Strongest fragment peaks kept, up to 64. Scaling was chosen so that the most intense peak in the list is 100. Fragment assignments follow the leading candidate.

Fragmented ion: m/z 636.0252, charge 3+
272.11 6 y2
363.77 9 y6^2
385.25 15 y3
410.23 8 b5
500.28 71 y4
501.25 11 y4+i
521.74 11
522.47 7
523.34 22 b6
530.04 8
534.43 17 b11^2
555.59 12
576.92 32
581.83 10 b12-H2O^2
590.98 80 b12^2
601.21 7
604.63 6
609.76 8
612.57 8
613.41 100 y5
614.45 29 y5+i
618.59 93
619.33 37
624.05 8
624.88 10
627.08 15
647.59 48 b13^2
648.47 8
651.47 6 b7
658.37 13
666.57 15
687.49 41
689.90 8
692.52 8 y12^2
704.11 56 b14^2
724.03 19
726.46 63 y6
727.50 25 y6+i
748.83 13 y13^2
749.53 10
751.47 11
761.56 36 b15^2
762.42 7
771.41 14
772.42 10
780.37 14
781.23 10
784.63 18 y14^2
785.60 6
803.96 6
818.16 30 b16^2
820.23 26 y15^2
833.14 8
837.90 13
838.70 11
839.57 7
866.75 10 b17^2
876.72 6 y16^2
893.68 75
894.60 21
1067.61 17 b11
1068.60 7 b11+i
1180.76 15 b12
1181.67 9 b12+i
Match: GPIAAIKN(deam)GDEILIDLPR (fairly high, 95%)
Modified residues: deamidation on N8
Formula: C85H144N22O27
Theoretical neutral mass: 1905.0571 Da
Error: -1.8 ppm
Backbone bonds with an ion: 13 of 17
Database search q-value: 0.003

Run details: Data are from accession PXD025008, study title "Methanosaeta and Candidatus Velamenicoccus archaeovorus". Sample conditions: run type: fraction series; organism: Methanosaeta and Candidatus Velamenicoccus archaeovorus (enrichment culture); material: cells; medium: methanogenic medium with limonene as carbon source; extract: 10 000 S pellet (10kS cells); fraction: gel slice 01. Cleaved with trypsin. These are CID spectra acquired on LTQ Orbitrap Velos. Fragment tolerance: 0.5 m/z.